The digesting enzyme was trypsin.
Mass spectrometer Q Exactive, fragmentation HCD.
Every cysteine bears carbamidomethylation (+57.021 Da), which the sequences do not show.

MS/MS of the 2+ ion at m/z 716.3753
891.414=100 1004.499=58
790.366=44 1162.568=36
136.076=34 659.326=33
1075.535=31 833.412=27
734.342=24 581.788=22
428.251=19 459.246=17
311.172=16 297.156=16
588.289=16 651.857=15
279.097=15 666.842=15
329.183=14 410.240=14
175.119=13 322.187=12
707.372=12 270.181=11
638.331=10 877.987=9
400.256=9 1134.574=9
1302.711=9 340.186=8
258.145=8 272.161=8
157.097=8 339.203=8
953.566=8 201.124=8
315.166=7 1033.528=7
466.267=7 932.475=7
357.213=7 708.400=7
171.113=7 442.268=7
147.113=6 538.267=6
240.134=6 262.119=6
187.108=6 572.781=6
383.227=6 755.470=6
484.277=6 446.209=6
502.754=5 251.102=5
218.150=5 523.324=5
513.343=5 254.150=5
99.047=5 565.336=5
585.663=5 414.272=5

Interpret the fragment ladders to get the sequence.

The 2+ precursor ion, m/z 716.3753, has neutral mass 1430.736 Da.

y fragments, read from the C-terminus, starting with one water and one proton (19.018):
y1 175.119: +156.101 = R
y2 322.187: +147.068 = F
y3 459.246: +137.059 = H
y4 588.289: +129.043 = E
y5 659.326: +71.037 = A
y6 790.366: +131.040 = M
y7 891.414: +101.048 = T
y8 1004.499: +113.085 = L/I
y9 1075.535: +71.036 = A
y10 1162.568: +87.033 = S
From the last y ion up to MH+: 269.18 = a gap consistent with L/I + R

The b series is read from the N-terminus and starts from a proton (1.007):
b? 157.097: +156.090 = a gap consistent with R, or G + V
b? 270.181: +113.084 = L/I
b? 357.213: +87.032 = S
b? 428.251: +71.038 = A

That gives <156.090>LSALTMAEHFR; these steps do not settle the rest. L stands for leucine or isoleucine, which have the same mass.

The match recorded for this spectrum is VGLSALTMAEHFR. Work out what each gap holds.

- VG: calculated 156.090, observed 156.090
The peptide's calculated mass is 1430.734 Da.

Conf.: 0.99
Fragment assignments:
- 157.097: b(2)
- 171.113: internal GL
- 175.119: y(1)
- 201.124: internal LS
- 240.134: internal GLS-H2O
- 254.150: internal LSA-H2O
- 258.145: internal GLS
- 270.181: b(3)
- 272.161: internal LSA
- 322.187: y(2)
- 329.183: internal GLSA
- 339.203: b(4)-H2O
- 357.213: b(4)
- 400.256: a(5)
- 410.240: b(5)-H2O
- 428.251: b(5)
- 446.209: y(7)^2+
- 459.246: y(3)
- 502.754: y(8)^2+
- 523.324: b(6)-H2O
- 538.267: y(9)^2+
- 572.781: y(10)-H2O^2+
- 581.788: y(10)^2+
- 588.289: y(4)
- 638.331: y(11)^2+
- 659.326: y(5)
- 666.842: y(12)^2+
- 707.372: parent-H2O^2+
- 790.366: y(6)
- 891.414: y(7)
- 1004.499: y(8)
- 1075.535: y(9)
- 1162.568: y(10)